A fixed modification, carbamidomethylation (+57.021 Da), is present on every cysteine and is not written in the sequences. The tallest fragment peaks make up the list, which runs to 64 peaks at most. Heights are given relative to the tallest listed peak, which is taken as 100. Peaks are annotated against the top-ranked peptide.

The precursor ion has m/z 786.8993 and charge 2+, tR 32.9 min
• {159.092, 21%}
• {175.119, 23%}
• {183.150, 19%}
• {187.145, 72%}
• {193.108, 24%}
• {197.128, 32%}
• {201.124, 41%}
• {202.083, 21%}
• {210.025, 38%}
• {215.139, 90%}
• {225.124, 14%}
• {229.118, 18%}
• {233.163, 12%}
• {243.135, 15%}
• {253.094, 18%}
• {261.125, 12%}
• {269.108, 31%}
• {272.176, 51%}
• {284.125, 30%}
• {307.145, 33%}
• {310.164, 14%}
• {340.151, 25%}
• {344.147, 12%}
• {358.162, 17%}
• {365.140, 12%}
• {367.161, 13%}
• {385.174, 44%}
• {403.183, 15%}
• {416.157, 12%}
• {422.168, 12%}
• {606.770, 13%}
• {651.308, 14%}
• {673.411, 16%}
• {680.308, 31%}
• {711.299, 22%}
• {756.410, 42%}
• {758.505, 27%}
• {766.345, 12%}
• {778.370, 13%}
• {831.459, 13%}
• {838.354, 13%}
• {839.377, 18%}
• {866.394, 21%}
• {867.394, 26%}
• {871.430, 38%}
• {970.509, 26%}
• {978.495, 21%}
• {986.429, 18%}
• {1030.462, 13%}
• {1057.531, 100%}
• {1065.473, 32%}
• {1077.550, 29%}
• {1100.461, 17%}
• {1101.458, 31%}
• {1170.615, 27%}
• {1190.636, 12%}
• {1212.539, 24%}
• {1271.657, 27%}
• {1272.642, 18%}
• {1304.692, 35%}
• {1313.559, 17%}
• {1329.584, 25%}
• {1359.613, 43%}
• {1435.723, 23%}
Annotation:
mz,ion
175.119,y1
269.108,b2
365.140,b3-H2O
651.308,y5
766.345,y6
778.370,p-NH3^2
978.495,y8
1077.550,y9
1190.636,y10
1304.692,y11
1435.723,y12
Suggested sequence: HMNIVLVDAEEFR
Conf.: 0.90
Molecular formula: C69H109N19O21S
Mass error: +4.7 ppm
Matched intensity: 14%
Bonds covered: 8 of 12
Residues whose order the peaks leave open: L6-V7, A9-F12
Further peaks fit a co-eluting peptide: DSVTISVDGVVYYR/2 at m/z 786.90, with b4 403.183, y6 756.410, y7 871.430, y8 970.509, y9 1057.531, y10 1170.615

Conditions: The sample: organism: Plasmodium falciparum; strain: NF54; extract: streptavidin pull-down of biotinylated proteins; method: nanoLC-MS/MS Orbitrap Exploris 480 DDA positive mode. Proteins were digested with trypsin. The fragmentation method was HCD.